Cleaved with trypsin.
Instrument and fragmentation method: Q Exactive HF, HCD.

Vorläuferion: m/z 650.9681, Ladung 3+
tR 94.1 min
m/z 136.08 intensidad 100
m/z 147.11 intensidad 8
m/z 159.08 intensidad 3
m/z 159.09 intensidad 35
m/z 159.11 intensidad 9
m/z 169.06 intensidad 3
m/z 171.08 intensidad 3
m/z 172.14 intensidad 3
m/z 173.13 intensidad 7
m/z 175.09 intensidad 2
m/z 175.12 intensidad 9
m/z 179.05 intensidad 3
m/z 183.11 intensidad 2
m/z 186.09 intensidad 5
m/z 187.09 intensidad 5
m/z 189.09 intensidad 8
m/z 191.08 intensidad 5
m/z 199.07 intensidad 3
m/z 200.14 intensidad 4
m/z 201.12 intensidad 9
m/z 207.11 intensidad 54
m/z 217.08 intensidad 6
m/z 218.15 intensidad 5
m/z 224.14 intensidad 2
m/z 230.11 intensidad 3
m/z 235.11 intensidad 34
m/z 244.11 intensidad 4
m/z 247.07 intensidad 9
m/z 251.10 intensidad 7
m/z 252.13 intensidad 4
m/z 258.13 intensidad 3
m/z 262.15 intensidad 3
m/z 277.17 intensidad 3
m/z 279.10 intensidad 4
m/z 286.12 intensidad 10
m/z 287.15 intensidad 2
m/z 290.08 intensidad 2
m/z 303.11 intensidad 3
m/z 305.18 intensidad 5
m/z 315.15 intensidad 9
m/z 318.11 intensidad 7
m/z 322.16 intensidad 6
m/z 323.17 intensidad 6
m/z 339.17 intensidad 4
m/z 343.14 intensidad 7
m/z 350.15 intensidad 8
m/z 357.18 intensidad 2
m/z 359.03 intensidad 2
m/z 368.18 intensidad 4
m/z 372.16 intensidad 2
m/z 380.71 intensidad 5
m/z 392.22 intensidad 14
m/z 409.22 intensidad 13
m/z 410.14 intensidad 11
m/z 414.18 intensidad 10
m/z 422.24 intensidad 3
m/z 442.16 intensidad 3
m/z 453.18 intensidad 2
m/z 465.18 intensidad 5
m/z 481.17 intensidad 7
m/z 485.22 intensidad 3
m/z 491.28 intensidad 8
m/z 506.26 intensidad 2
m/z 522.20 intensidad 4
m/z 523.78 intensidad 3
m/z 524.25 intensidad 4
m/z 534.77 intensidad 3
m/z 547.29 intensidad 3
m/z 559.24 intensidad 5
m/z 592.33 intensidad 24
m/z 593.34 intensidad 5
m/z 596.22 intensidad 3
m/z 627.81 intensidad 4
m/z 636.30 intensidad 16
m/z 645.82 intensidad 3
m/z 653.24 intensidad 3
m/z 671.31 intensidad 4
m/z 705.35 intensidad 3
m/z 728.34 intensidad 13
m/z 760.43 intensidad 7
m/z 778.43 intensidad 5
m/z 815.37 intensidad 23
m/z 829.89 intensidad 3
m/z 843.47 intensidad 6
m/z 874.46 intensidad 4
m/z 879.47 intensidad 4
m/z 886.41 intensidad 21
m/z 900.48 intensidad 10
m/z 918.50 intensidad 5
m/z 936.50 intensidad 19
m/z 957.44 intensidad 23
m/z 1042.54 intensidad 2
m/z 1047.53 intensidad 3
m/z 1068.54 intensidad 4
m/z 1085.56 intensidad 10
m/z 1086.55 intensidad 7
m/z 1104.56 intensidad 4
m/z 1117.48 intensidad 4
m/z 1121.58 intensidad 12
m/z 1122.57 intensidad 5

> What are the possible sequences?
{"YAMDYWGQGTSVTVSSAK": 0.99}

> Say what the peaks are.
147.11	y1 +K
218.15	y2 +A
305.18	y3 +S
392.22	y4 +S
491.28	y5 +V
592.33	y6 +T
778.43	y8 +SV
879.47	y9 +T
936.50	y10 +G
1121.58	y12 +GQ
235.11	b2 +YA
481.17	b4 +MD
200.14	y2-H2O
201.12	y2-NH3
760.43	y8-H2O
380.71	y8-H2O++
918.50	y10-H2O
1047.53	y11-NH3
523.78	y11-H2O++
1104.56	y12-NH3
645.82	y13-NH3++
207.11	a2
453.18	a4
159.08	internal GT
171.08	internal TS-H2O
186.09	internal GQ
189.09	internal TS
244.11	internal WG
247.07	internal MD
251.10	internal DY-CO
279.10	internal DY
318.11	internal AMD
322.16	internal YW-CO
350.15	internal YW
372.16	internal WGQ
410.14	internal MDY
465.18	internal DYW
522.20	internal DYWG
596.22	internal MDYW
136.08	Imm-Y
159.09	Imm-W

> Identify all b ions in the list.
b2 and b4.